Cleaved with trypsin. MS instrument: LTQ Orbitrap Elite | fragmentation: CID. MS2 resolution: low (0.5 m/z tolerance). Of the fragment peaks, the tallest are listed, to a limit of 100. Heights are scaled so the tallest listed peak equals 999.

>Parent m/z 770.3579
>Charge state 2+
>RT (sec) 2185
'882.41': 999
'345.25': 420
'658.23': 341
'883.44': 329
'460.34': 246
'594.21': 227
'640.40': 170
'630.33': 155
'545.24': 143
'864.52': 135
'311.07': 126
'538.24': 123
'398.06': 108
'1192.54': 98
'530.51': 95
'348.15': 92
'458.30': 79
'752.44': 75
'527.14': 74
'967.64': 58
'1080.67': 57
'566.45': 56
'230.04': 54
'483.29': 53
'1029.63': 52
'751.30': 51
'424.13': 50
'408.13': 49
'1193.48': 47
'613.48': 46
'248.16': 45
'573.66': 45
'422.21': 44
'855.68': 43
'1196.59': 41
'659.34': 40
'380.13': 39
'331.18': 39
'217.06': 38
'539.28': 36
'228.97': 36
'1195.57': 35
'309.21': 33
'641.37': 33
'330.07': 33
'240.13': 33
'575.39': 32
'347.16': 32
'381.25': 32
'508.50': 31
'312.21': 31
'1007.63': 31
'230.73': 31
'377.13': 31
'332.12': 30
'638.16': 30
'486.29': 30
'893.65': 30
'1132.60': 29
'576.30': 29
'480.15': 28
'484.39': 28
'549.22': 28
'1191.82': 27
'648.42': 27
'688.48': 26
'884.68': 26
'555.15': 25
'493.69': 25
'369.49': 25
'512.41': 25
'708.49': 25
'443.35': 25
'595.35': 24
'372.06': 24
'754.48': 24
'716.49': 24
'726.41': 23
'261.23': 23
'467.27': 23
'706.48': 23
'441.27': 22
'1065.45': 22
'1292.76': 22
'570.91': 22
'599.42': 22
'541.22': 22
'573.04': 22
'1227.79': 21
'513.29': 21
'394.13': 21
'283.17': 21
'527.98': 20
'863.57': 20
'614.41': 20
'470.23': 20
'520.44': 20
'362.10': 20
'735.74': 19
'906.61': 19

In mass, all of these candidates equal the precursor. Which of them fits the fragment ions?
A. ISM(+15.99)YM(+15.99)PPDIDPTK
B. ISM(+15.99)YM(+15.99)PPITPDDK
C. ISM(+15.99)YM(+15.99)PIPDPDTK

The answer is ISM(+15.99)YM(+15.99)PPDIDPTK, option A.

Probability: 99%
Marked peaks: {"y2": 248.16, "y3": 345.25, "b3": 348.15, "y4": 460.34, "a4": 483.29, "a5": 630.33, "b5-18": 640.40, "b5-18 13C": 641.37, "b5": 658.23, "b5 13C": 659.34, "y6": 688.48, "y8-18": 864.52, "y8": 882.41, "y8 13C": 883.44, "y9": 1029.63, "y10": 1192.54, "y10 13C": 1193.48, "b10": 1195.57}